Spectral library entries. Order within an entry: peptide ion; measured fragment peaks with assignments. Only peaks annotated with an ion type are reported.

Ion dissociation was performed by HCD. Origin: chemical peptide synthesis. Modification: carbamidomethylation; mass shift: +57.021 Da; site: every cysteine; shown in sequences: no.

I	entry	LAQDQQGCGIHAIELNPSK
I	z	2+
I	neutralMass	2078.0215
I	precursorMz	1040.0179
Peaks
Masse 313.185 Int. 8 [b3]
Masse 331.198 Int. 52 [y3]
Masse 428.214 Int. 6 [b4]
Masse 445.241 Int. 23 [y4]
Masse 556.266 Int. 7 [b5]
Masse 558.322 Int. 16 [y5]
Masse 667.314 Int. 4 [b6-NH3]
Masse 684.330 Int. 11 [b6]
Masse 687.367 Int. 21 [y6]
Masse 762.380 Int. 4 [y14 2+]
Masse 800.443 Int. 5 [y7]
Masse 817.896 Int. 9 [b15 2+]
Masse 826.416 Int. 35 [y15 2+]
Masse 871.493 Int. 15 [y8]
Masse 874.923 Int. 5 [b16 2+]
Masse 875.424 Int. 7 [y16-NH3 2+]
Masse 883.939 Int. 14 [y16 2+]
Masse 901.386 Int. 5 [b8]
Masse 923.458 Int. 3 [b17 2+]
Masse 939.436 Int. 8 [y17-NH3 2+]
Masse 947.966 Int. 17 [y17 2+]
Masse 958.435 Int. 6 [b18-NH3 2+]
Masse 966.959 Int. 8 [b18 2+]
Masse 983.470 Int. 5 [y18 2+]
Masse 1008.551 Int. 24 [y9]
Masse 1031.011 Int. 34 [p-H2O 2+]
Masse 1031.503 Int. 100 [p-NH3 2+]
Masse 1071.484 Int. 12 [b10]
Masse 1178.656 Int. 12 [y11]
Masse 1208.535 Int. 13 [b11]
Masse 1279.586 Int. 8 [b12]
Masse 1392.680 Int. 16 [b13]
Masse 1395.717 Int. 20 [y13]
Masse 1521.715 Int. 7 [b14]
Masse 1522.721 Int. 9 [b14 isotope]
Masse 1634.791 Int. 11 [b15]
Masse 1651.826 Int. 4 [y15]
Masse 1748.839 Int. 29 [b16]
$$$$
Posterior probability: 99%

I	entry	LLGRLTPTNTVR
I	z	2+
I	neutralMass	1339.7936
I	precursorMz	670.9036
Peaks
Masse 112.087 Int. 11 [immonium R-NH3]
Masse 158.092 Int. 13 [y1-NH3]
Masse 171.113 Int. 11 [int LG]
Masse 173.128 Int. 7 [int TV-CO]
Masse 175.119 Int. 100 [y1]
Masse 199.107 Int. 8 [int TP]
Masse 199.180 Int. 76 [a2]
Masse 201.123 Int. 7 [int TV]
Masse 227.175 Int. 30 [b2]
Masse 257.160 Int. 16 [y2-NH3]
Masse 274.188 Int. 13 [y2]
Masse 375.236 Int. 7 [y3]
Masse 412.304 Int. 8 [a4]
Masse 414.200 Int. 7 [int TPTN]
Masse 423.272 Int. 20 [b4-NH3]
Masse 440.297 Int. 31 [b4]
Masse 472.253 Int. 8 [y4-NH3]
Masse 525.306 Int. 8 [b10-H2O 2+]
Masse 534.310 Int. 8 [b10 2+]
Masse 553.384 Int. 8 [b5]
Masse 557.822 Int. 14 [y10 2+]
Masse 614.358 Int. 9 [y11 2+]
Masse 654.431 Int. 35 [b6]
Masse 661.899 Int. 24 [p-H2O 2+]
Masse 662.398 Int. 35 [p-NH3 2+]
Masse 687.378 Int. 94 [y6]
Masse 788.425 Int. 46 [y7]
Masse 852.535 Int. 14 [b8]
Masse 901.510 Int. 63 [y8]
Masse 966.579 Int. 22 [b9]
Masse 1049.619 Int. 10 [b10-H2O]
Masse 1050.605 Int. 8 [b10-NH3]
Masse 1067.617 Int. 23 [b10]
Masse 1097.607 Int. 66 [y10-NH3]
Masse 1138.695 Int. 28 [a11]
Masse 1166.700 Int. 10 [b11]
Masse 1210.697 Int. 11 [y11-NH3]
$$$$
Posterior probability: 99%

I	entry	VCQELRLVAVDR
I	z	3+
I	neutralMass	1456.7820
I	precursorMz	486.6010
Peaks
Masse 175.119 Int. 29 [y1]
Masse 232.111 Int. 5 [a2]
Masse 260.106 Int. 9 [b2]
Masse 414.756 Int. 4 [y7 2+]
Masse 453.578 Int. 6 [y11 3+]
Masse 460.252 Int. 13 [y4]
Masse 471.300 Int. 18 [y8 2+]
Masse 535.820 Int. 20 [y9 2+]
Masse 559.317 Int. 4 [y5]
Masse 576.318 Int. 6 [b10-NH3 2+]
Masse 590.843 Int. 7 [y10-H2O 2+]
Masse 591.339 Int. 17 [y10-NH3 2+]
Masse 599.848 Int. 76 [y10 2+]
Masse 671.349 Int. 4 [y11-NH3 2+]
Masse 671.853 Int. 6 [y11-NH3 2+ isotope]
Masse 679.864 Int. 100 [y11 2+]
$$$$
Posterior probability: 99%